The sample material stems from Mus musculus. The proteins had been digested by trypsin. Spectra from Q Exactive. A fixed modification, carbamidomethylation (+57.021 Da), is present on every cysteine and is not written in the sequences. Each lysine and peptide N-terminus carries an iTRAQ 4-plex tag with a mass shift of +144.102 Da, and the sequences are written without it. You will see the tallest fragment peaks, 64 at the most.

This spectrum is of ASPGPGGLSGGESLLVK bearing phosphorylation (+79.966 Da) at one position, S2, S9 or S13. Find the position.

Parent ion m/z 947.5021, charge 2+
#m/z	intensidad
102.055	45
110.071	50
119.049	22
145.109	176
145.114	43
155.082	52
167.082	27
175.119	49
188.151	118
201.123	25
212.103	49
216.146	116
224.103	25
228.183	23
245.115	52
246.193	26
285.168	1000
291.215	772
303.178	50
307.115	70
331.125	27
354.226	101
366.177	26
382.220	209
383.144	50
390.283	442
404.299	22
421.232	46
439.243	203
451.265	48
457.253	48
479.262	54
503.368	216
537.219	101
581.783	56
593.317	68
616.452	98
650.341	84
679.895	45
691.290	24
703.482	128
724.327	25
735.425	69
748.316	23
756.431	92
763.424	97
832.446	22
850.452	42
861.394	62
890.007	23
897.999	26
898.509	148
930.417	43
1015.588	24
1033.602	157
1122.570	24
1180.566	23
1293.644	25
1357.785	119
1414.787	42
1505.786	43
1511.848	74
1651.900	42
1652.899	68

So it is S2: AS[+79.9663]PGPGGLSGGESLLVK. b4+ at 537.219, y9+ at 1033.602 and y13+ at 1357.785 can be explained by S2 but not by S9. On the basis of y5+ at 703.482, y9+ at 1033.602 and y13+ at 1357.785, the site that fits is S2, not S13.

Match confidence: 0.99
Peaks accounted for:
285.168: b2-H3PO4+
291.215: y1+
390.283: y2+
503.368: y3+
382.220: b3-H3PO4+
439.243: b4-H3PO4+
145.109: whole tag
1033.602: y9+
898.509: p-H3PO4++
703.482: y5+
1357.785: y13+
188.151: a1+
216.146: b1+
537.219: b4+
616.452: y4+
763.424: b8-H3PO4+
756.431: y15++
650.341: b7-H3PO4+
1511.848: y15+
593.317: b6-H3PO4+
861.394: b8+
479.262: int PGPGGL
155.082: int PG
383.144: b2+
212.103: int GPG
102.055: imm(E)
930.417: b9-H2O+
1414.787: y14+
850.452: b9-H3PO4+
331.125: int SGGE
366.177: int PGPGG
201.123: int LS
1293.644: b14-H3PO4+
691.290: b6+
1015.588: y9-H2O+
1180.566: b13-H3PO4+
748.316: b7+